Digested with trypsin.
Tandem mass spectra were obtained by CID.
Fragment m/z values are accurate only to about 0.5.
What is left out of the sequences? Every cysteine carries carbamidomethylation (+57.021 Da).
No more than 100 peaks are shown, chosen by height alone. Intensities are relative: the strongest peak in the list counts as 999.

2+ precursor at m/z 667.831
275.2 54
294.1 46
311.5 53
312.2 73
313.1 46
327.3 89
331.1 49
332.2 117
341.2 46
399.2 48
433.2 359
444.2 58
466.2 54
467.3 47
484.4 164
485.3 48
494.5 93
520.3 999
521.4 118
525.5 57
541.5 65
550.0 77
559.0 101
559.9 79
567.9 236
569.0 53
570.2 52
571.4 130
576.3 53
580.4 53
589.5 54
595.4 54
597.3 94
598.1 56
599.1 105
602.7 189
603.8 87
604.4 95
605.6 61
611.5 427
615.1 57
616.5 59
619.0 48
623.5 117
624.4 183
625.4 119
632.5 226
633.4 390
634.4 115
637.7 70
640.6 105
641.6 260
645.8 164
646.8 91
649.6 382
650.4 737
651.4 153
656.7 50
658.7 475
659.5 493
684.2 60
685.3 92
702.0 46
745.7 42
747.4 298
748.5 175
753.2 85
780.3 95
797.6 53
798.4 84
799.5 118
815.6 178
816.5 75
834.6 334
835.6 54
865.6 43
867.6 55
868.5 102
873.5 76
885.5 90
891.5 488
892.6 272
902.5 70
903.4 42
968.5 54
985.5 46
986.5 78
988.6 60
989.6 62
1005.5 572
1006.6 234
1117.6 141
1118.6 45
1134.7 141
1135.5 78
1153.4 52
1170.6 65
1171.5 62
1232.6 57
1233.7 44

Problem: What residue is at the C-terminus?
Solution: Lysine (K).

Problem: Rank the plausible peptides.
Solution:
* LSENGSNLSTGQK	0.99

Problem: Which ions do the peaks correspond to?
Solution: y2 (275.2); y3 (332.2); y4 (433.2); y5 (520.3); y6 (633.4); y7 (747.4); y8 (834.6); y9 (891.5); y10 (1005.5); y11 2+ (567.9); y12 2+ (611.5); b4 (444.2); b9 (902.5); y9-H2O (873.5); y11-H2O 2+ (559.0); b3-H2O (312.2); b5-NH3 (484.4); b6-H2O (570.2); b6-NH3 (571.4); b7-H2O (684.2); b7-NH3 (685.3); b8-NH3 (798.4); b9-NH3 (885.5); b10-H2O (985.5); b10-NH3 (986.5); b12-H2O (1170.6); parent-H2O 2+ (658.7); b5-NH3 13C (485.3); y5 13C (521.4); y6 13C (634.4); y7 13C (748.5); y8 13C (835.6); y9 13C (892.6); b9 13C (903.4); y10 13C (1006.6)

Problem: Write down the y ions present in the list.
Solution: y2, y3, y4, y5, y6, y7, y8, y9, y10, y11 and y12.

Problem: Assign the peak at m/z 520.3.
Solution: The ion y5 accounts for m/z 520.3: the last 5 residues (STGQK), charge 1+.

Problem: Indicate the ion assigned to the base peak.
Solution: For m/z 520.3, the assignment is y5: the last 5 residues (STGQK), charge 1+.